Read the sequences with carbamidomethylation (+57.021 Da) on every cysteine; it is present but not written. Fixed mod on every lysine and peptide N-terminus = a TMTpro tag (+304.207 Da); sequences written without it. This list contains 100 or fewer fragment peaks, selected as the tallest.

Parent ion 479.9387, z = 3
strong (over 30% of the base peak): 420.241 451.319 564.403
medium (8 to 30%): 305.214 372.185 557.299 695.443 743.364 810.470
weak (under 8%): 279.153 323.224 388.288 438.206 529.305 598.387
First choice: DHADMLK (0.99)
Modified residues: only the fixed ones
Monoisotopic mass: 1436.7943 Da
Mass error: -0.0 ppm
Share of listed intensity explained: 95%
Cleavages seen: 6 of 6
Protein's organism: Homo sapiens
Residues whose order the peaks leave open: none
Explained peaks: 451.319 y1, 564.403 y2, 420.241 b1, 695.443 y3, 372.185 b4++, 810.470 y4, 557.299 b2, 743.364 b4, 305.214 tag ion, 279.153 b2++, 529.305 a2

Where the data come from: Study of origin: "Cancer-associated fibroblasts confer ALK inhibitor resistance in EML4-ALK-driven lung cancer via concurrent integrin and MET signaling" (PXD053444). The specimen is from Homo sapiens. Recorded for this sample: run type: fraction series; extract: whole proteome (no phospho-enrichment); tmt channels: vehicle (DMSO) or ALK inhibitor (AL1), monoculture or coculture with fibroblasts, 4 replicates each; fraction: 11. Proteins were digested with trypsin. Run on Q Exactive.